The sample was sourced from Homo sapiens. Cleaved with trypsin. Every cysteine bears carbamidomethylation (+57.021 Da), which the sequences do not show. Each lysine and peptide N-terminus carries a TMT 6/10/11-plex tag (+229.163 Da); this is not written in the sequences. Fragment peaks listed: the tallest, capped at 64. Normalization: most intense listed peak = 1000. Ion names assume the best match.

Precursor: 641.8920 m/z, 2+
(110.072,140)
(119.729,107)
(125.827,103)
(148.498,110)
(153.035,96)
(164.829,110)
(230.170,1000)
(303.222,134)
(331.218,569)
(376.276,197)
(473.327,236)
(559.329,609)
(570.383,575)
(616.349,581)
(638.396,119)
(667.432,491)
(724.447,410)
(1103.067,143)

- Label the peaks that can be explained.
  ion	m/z
y1	376.276
y2	473.327
y3	570.383
y4	667.432
y5	724.447
b1	331.218
b3	559.329
b4	616.349
a1	303.222
intact tag	230.170

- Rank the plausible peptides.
  TVEGPPPK - confident